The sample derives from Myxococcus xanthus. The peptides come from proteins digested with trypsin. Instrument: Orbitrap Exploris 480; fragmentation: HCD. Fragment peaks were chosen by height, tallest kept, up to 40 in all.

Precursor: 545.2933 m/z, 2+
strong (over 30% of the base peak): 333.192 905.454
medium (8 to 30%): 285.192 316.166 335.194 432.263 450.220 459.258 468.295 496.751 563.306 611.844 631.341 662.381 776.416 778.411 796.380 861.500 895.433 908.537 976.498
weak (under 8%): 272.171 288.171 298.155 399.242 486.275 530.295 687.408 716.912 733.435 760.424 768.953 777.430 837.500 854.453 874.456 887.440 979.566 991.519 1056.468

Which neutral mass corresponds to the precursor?
1088.572 Da; that is (m/z − 1.00728) times 2.

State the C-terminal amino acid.
Lysine, written K.

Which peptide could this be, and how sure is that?
LAENVLDSTK (confidence 0.99)

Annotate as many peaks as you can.
335.19: y3, 450.22: y4, 563.31: y5, 662.38: y6, 776.42: y7, 887.44: y8-H2O, 905.45: y8, 976.50: y9
Another precursor seems to contribute: MQSSSHAAGGAALPVPR, charge 3, m/z 546.28; its peaks: 272.17: y2, 468.30: y4, 837.50: y9, 908.54: y10, 979.57: y11